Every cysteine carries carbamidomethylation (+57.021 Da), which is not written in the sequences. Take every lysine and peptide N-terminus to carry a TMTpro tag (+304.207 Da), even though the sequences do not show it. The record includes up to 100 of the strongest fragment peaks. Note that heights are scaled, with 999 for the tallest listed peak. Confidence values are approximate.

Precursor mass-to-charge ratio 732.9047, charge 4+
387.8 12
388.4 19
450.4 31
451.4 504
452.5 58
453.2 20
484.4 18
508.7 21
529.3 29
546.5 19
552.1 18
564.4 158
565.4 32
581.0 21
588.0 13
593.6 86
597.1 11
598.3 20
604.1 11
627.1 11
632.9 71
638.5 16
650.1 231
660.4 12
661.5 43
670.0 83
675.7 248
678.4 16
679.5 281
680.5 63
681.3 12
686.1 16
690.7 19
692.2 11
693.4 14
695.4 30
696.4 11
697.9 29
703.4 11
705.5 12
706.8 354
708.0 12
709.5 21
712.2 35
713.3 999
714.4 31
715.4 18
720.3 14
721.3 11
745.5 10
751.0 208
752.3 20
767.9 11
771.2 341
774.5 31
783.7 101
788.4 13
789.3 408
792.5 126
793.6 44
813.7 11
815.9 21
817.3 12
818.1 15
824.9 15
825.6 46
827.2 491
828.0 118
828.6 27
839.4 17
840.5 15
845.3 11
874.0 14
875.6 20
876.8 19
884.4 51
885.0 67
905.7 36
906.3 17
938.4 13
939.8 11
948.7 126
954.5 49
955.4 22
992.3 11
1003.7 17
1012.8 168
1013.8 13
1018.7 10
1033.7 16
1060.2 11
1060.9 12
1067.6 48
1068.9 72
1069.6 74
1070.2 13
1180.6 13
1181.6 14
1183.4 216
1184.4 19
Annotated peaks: y1 at 451.4 | y2 at 564.4 | y3 at 679.5 | y4 at 792.5 | y5 at 905.7 | b8++ at 529.3 | b9++ at 593.6 | b10++ at 650.1 | b11++ at 706.8 | b12++ at 771.2 | b13++ at 827.2 | b14++ at 884.4 | b15++ at 948.7 | b16++ at 1012.8 | b19++ at 1183.4 | y3-H2O at 661.5 | y4-H2O at 774.5 | y1 isotope at 452.5 | y2 isotope at 565.4 | y3 isotope at 680.5 | y4 isotope at 793.6
Sequences that fit:
#1 N(+0.98)GGHEADAQILELNQQLLDLK | 98%
Mods: deamidation on N1; Elemental formula: C115[13C]14H212N30[15N]4O42; Calculated monoisotopic mass: 2927.5849 Da; From protein: Microtubule-associated protein RP/EB family member 3 (Mapre3, Q6PER3); Precursor neutral mass: 2927.590 Da

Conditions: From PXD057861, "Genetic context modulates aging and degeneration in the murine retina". The sample analysed here came from Mus musculus. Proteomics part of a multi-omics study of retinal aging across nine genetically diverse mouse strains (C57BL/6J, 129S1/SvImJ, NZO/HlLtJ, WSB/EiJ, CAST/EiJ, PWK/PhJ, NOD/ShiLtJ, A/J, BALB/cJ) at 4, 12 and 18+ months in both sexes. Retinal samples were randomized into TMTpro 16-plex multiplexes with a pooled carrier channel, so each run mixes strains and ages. Recorded for this sample: material: retina; mixed conditions: nine mouse strains at 4, 12 and 18 months, both sexes, plus pooled carrier channel. Proteins were proteolysed with trypsin. Fragmentation: CID; instrument: Orbitrap Eclipse. Fragment masses are of low resolution, good to about 0.5 m/z.